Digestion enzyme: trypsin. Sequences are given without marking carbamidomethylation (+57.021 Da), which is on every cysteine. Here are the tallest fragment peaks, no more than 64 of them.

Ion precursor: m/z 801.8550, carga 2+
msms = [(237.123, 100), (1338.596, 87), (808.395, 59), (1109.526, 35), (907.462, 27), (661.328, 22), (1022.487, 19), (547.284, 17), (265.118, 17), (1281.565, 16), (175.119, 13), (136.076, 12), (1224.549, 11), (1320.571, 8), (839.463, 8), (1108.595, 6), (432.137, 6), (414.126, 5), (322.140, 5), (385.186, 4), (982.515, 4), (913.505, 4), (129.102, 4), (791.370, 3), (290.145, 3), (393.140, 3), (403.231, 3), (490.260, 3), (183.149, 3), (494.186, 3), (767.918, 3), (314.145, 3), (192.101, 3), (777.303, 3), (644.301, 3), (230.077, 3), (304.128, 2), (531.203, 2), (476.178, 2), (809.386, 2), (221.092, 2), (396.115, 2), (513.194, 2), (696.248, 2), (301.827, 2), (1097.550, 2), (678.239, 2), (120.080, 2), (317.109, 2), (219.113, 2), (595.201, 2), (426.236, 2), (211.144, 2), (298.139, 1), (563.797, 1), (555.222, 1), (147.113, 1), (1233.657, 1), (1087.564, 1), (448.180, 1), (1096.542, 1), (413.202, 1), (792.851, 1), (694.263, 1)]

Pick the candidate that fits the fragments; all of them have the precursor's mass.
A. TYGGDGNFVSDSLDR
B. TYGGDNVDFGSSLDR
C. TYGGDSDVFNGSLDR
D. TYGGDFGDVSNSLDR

Candidate C.

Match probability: 0.99
Peaks accounted for:
m/z 175.12: y1
m/z 290.15: y2
m/z 403.23: y3
m/z 490.26: y4
m/z 547.28: y5
m/z 661.33: y6
m/z 808.40: y7
m/z 907.46: y8
m/z 1022.49: y9
m/z 1109.53: y10
m/z 1224.55: y11
m/z 1281.57: y12
m/z 1338.60: y13
m/z 265.12: b2
m/z 322.14: b3
m/z 494.19: b5
m/z 696.25: b7
m/z 644.30: y6-NH3
m/z 791.37: y7-NH3
m/z 1320.57: y13-H2O
m/z 304.13: b3-H2O
m/z 476.18: b5-H2O
m/z 678.24: b7-H2O
m/z 777.30: b8-H2O
m/z 237.12: a2
m/z 792.85: precursor-H2O++
m/z 221.09: int. YG
m/z 230.08: int. GGD
m/z 317.11: int. GGDS
m/z 393.14: int. YGGD
m/z 120.08: imm F
m/z 136.08: imm Y